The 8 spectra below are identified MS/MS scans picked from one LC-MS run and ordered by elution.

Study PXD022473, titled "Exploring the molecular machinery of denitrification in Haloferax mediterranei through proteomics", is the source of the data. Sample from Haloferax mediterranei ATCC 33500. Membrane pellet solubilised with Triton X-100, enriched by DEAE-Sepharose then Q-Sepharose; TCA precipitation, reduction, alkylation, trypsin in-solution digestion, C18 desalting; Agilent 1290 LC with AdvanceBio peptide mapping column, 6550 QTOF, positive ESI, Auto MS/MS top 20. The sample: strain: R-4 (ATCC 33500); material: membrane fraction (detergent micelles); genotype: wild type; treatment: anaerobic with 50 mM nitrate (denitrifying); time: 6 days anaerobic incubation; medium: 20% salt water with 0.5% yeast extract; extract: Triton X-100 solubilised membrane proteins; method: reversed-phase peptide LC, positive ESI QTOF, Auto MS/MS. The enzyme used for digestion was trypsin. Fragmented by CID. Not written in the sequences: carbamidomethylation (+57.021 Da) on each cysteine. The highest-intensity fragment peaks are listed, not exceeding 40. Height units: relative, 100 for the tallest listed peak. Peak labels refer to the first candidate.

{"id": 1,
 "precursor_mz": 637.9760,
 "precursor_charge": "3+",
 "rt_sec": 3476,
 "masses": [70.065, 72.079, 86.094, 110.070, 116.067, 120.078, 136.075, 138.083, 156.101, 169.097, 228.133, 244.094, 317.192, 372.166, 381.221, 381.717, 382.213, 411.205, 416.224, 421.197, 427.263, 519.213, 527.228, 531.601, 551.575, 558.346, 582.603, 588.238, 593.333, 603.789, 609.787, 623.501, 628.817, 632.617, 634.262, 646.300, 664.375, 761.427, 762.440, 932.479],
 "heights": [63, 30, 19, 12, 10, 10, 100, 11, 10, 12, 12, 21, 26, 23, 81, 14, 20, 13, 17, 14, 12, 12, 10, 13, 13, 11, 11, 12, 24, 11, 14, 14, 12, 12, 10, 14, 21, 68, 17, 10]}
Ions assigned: y3 +AAR 317.192, y5 +YL 593.333, y6 +A 664.375, y7 +P 761.427, y7(2+) 381.221, b4 519.213, int. PA 169.097, Imm-P 70.065, Imm-L/I 86.094, Imm-Y 136.075
Proposed peptide: LEEM(ox)PGEEGYPAYLAAR
P(correct): 90%
Close rivals: nothing close

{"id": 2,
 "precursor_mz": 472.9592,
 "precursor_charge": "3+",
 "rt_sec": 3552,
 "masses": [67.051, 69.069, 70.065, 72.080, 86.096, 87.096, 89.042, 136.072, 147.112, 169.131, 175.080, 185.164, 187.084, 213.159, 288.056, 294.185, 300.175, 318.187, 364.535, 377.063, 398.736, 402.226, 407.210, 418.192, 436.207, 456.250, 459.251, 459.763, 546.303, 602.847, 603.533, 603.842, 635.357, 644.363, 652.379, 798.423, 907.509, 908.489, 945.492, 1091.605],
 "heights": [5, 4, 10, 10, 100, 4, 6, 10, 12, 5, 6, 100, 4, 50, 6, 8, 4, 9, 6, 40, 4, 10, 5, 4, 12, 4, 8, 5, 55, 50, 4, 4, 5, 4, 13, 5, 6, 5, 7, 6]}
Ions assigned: y1 +K 147.112, y2 +F 294.185, y9 1091.605, y9(2+) 546.303, y10(2+) +I 602.847, y11(2+) +V 652.379, b2 +IV 213.159, a2 185.164, Imm-P 70.065, Imm-V 72.080, Imm-L/I 86.096
Proposed peptide: IVIPANRPVYFK
P(correct): 90%
Close rivals: nothing close

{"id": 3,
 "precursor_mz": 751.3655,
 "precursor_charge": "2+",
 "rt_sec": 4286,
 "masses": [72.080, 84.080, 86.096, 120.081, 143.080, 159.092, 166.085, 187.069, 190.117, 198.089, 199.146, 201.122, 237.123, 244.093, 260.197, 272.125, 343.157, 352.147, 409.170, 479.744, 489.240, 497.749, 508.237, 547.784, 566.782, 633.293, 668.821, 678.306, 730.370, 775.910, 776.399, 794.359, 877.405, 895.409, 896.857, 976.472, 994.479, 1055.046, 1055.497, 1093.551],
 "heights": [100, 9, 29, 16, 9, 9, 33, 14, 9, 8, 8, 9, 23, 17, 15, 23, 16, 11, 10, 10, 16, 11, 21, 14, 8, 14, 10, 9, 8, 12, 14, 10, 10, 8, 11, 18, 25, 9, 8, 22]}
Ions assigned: y1 +F 166.085, y2 +A 237.123, y3 +D 352.147, y4 +G 409.170, y5 +V 508.237, b7 794.359, b8 +T 895.409, b9 +V 994.479, b9(2+) 497.749, b10 +V 1093.551, b12(2+) +GD 633.293, b13(2+) +A 668.821, b8-18 877.405, b9-18 976.472, b11-18(2+) 566.782, int. AD 187.069, int. VT 201.122, int. GDA 244.093, int. VGDA 343.157, Imm-V 72.080, Imm-L/I 86.096, Imm-F 120.081
Proposed peptide: EELHADVTVVGDAF
P(correct): 99%
Close rivals: nothing close

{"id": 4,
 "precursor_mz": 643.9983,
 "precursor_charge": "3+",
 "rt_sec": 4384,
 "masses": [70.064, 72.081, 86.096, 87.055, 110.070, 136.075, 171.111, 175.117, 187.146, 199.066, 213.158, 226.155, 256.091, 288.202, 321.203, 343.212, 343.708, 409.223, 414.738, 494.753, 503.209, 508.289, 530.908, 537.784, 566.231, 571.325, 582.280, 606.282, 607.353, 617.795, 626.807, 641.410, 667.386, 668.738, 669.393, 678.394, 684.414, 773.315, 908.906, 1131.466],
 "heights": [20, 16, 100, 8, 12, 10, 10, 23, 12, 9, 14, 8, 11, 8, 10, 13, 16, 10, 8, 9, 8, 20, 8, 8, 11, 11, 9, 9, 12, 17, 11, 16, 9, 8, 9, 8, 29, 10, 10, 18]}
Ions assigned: y1 +R 175.117, y3 +SF 409.223, y4 +V 508.289, y5 +V 607.353, y6 +A 678.394, b12(2+) 626.807, b12-18(2+) 617.795, int. AV 171.111, Imm-V 72.081, Imm-L/I 86.096, Imm-N 87.055, Imm-H 110.070
Proposed peptide: INLHITTADGDTAVVSFR
P(correct): 90%
Close rivals: nothing close

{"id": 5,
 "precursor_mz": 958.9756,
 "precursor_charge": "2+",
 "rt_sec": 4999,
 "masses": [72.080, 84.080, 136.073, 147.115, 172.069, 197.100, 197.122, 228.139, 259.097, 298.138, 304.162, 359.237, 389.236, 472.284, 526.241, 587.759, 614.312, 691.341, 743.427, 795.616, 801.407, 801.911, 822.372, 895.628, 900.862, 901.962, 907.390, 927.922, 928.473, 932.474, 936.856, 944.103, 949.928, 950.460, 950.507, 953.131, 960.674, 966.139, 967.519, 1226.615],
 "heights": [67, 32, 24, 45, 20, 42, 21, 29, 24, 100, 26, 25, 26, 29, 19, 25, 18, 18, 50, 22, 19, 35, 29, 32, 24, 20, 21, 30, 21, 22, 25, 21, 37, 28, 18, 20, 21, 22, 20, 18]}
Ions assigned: y1 +K 147.115, y3 +EL 389.236, y7 743.427, y9 +SH 967.519, y11 +MQ 1226.615, y14(2+) +LDF 801.407, b6 691.341, b7 +M 822.372, b10(2+) +QSH 587.759, y9-17 950.507, b3-18 298.138, b5-18 526.241, prec-17(2+) 950.460, Imm-V 72.080, Imm-K-17 84.080, y14(2+) isotope 801.911
Proposed peptide: DTVLDFMQSHPVASELK
P(correct): 90%
Close rivals: nothing close

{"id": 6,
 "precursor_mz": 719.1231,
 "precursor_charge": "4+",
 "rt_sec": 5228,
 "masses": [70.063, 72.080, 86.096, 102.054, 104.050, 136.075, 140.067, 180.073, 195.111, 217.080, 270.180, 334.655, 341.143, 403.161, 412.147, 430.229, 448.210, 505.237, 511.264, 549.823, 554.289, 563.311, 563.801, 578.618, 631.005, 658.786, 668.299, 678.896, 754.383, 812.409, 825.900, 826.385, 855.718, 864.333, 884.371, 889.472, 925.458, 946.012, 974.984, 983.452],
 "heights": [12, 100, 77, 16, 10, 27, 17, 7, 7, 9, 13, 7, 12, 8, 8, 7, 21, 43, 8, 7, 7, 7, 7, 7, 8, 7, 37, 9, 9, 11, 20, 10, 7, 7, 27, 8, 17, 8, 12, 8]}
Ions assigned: y4 448.210, y5 +G 505.237, y6 +Y 668.299, y6(2+) 334.655, y8 +SE 884.371, y9 +V 983.452, y17(2+) 925.458, y18(2+) +V 974.984, b3 +VGL 270.180, b8 812.409, b17(2+) 889.472, b18(2+) +L 946.012, int. SE 217.080, int. PDQ 341.143, Imm-P 70.063, Imm-V 72.080, Imm-L/I 86.096, Imm-E 102.054, Imm-Y 136.075
Proposed peptide: VGLLNEGELVTVGRPDQLVSEYGGESR
P(correct): 90%
Close rivals: nothing close

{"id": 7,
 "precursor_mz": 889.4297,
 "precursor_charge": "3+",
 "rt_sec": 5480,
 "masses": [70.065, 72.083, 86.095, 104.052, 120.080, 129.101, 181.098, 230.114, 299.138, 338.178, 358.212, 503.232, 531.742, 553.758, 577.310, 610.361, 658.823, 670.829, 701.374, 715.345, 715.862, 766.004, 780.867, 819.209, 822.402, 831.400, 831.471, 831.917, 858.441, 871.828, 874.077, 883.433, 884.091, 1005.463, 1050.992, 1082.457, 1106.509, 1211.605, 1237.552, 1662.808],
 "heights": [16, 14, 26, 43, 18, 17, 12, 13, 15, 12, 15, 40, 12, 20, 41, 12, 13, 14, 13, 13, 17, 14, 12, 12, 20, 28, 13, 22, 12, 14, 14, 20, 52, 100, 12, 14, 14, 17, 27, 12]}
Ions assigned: y2 +YR 338.178, y5 +PAA 577.310, y9 1005.463, y9(2+) 503.232, y10 +T 1106.509, y10(2+) 553.758, y11 +M 1237.552, b11 1211.605, b15(2+) 831.400, b12-18(2+) 670.829, b15-18(2+) 822.402, prec-18(3+) 883.433, Imm-P 70.065, Imm-L/I 86.095, Imm-M 104.052, Imm-F 120.080
Proposed peptide: ESELLDPDKLAFAMTPSEDPAAYR
P(correct): 90%
Close rivals: nothing close

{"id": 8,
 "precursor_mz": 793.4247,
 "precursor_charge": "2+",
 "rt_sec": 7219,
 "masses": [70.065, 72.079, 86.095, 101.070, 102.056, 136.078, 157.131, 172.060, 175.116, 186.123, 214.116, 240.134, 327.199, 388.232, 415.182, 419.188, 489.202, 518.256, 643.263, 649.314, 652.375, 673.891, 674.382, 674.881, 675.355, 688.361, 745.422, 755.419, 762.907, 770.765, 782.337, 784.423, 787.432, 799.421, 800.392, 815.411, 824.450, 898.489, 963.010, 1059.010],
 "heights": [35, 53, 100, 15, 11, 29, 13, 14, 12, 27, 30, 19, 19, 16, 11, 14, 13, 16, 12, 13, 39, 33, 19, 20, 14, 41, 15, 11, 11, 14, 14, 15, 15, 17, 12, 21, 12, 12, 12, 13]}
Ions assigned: y1 +R 175.116, y3 +ED 419.188, y4 +V 518.256, y6 +GL 688.361, y7 +V 787.432, b2 +NV 214.116, b3 +L 327.199, b7 799.421, b8 +V 898.489, a2 186.123, prec-18(2+) 784.423, Imm-V 72.079, Imm-L/I 86.095, Imm-E 102.056
Proposed peptide: NVLVMELVGLVEDR
P(correct): 90%
Close rivals: nothing close